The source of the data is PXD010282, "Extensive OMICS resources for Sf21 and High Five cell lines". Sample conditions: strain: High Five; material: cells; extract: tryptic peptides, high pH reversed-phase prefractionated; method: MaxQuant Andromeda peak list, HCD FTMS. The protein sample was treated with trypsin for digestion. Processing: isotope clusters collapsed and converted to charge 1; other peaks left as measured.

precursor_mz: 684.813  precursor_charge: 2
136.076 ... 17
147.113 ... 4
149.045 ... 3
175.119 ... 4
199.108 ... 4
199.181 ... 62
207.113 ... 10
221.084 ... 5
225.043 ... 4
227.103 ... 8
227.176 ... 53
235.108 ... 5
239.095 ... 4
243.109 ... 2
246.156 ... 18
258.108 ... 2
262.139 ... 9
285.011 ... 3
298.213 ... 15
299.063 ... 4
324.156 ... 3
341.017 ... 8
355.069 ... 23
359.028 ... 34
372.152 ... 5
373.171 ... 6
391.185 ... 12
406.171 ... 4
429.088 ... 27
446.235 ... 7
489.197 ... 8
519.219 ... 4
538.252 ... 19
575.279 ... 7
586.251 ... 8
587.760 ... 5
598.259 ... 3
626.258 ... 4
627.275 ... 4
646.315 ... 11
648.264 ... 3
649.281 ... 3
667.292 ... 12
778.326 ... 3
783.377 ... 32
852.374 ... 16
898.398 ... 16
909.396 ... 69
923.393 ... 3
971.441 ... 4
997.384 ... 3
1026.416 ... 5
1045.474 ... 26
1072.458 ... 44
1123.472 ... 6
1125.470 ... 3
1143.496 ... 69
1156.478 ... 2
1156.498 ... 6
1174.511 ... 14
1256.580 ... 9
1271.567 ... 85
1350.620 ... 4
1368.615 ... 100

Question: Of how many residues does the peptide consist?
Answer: Peptide length = 12 residues.

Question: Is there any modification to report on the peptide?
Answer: No, none to report.

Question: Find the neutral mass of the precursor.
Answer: It comes to 1367.611 Da, via (m/z − 1.00728) × 2.

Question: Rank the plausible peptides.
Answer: {"PPEFDHAEAEAR": "99%"}

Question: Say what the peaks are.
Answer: y1+ 175.119 | y2+ 246.156 | b3+ 324.156 | y4+ 446.235 | internal PEFD 489.197 | y5+ 575.279 | b5+ 586.251 | y10++ 587.760 | internal PEFDH 626.258 | y11-H2O++ 627.275 | y6+ 646.315 | y7+ 783.377 | y8+ 898.398 | b8+ 923.393 | y9+ 1045.474 | b10+ 1123.472 | y10-H2O+ 1156.498 | y10+ 1174.511 | y11+ 1271.567 | p+ 1368.615

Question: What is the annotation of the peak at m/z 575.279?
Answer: The annotation at m/z 575.279 is y5+, which stands for the last 5 residues (EAEAR), charge 1+.

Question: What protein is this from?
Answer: Reticulocalbin-3 (LOC118263435, A0A2H1WQL7, Spodoptera frugiperda), residues 267 to 278 (shared; other genes: 1).